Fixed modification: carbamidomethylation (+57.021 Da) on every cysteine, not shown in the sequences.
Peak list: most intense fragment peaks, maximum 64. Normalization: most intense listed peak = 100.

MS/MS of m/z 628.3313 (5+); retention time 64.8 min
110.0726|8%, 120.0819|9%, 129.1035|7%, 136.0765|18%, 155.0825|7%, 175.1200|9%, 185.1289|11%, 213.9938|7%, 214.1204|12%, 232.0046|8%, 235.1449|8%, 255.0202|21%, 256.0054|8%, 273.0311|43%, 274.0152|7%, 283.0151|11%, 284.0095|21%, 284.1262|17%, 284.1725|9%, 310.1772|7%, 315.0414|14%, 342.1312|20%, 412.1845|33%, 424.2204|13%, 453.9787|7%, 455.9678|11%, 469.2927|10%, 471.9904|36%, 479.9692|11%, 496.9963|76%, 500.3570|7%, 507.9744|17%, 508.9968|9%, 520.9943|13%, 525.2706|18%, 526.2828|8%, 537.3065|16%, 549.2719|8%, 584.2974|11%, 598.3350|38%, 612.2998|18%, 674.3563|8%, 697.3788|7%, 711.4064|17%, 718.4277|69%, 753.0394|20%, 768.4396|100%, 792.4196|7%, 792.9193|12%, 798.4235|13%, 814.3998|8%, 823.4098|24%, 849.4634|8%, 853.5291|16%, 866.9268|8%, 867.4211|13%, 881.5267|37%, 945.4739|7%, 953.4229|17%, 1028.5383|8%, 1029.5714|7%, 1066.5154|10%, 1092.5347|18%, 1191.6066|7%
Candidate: RLQAELGIPGEQISPEDIVFM(ox)TIYHHK
Match confidence: very high
Also possible: nothing close
PTMs: oxidation on M21
Molecular formula: C141H221N37O42S
Calculated mass: 3136.6016 Da
Explained intensity: 49%
Cleavages seen: 14 of 26
Organism: Homo sapiens
Residues whose order the peaks leave open: R1-A4, P9-I13, P15-I18, Y24-H25, H26-K27
What each peak is:
Imm-H 110.0726
Imm-F 120.0819
y1-18 129.1035
Imm-Y 136.0765
b4^2 235.1449
internal-PGE 284.1262
y2 284.1725
internal-PED 342.1312
internal-PGEQ 412.1845
b4 469.2927
internal-PGEQI 525.2706
y13^3 549.2719
y4 584.2974
b5 598.3350
internal-PGEQIS 612.2998
y5 697.3788
b6 711.4064
y19^3 753.0394
b7 768.4396
y6 798.4235
y13-18^2 814.3998
y13^2 823.4098
a8 853.5291
y14^2 866.9268
y14^2 iso1 867.4211
b8 881.5267
y7 945.4739
y8-64 1028.5383
y8 1092.5347
y9 1191.6066

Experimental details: Origin (species): Homo sapiens. The proteins underwent trypsin digestion. Fragmentation was done with HCD.